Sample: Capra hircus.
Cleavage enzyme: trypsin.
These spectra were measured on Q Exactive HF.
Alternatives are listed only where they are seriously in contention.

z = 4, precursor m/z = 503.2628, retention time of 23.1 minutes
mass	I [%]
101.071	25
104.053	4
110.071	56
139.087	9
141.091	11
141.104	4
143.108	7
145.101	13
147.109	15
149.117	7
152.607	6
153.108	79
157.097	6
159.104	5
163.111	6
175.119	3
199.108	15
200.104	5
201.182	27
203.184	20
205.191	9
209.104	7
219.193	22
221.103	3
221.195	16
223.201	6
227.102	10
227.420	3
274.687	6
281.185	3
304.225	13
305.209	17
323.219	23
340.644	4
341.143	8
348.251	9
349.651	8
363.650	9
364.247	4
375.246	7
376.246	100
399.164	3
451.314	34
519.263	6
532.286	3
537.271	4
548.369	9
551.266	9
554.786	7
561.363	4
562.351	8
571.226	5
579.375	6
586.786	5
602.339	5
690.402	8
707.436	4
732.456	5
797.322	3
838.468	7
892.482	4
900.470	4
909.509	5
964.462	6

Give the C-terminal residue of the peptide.
Lysine (K)

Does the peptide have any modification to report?
Yes, the following: an iTRAQ 8-plex tag on the N-terminus, oxidation on M6 and an iTRAQ 8-plex tag on K12.

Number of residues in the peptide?
Length: 12 residues.

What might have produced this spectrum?
#1 (itraq8)-APENTM(ox)HAMQQK(itraq8) [firm]

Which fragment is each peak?
376.25 = b1, 110.07 = H immonium, 451.31 = y1, 101.07 = Q immonium, 305.21 = whole tag, 551.27 = b7++, 348.25 = a1, 690.40 = y3-NH3, 562.35 = y2-NH3, 341.14 = int PEN, 838.47 = y4, 579.38 = y2, 964.46 = b6, 586.79 = b8++, 909.51 = y5, 602.34 = b3, 561.36 = y2-H2O, 104.05 = M immonium, 892.48 = y5-NH3, 900.47 = b6-CH4SO, 707.44 = y3

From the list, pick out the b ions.
b1, b3, b6, b7 and b8.

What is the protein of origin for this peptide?
Actinin alpha 1 (ACTN1, A0A452ETN5), residues 301 to 312.

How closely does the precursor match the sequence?
Error -3.1 ppm vs. calculated m/z 503.2644.

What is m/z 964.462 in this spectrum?
m/z 964.462, ion b6, the first 6 residues (APENTM), charge 1+.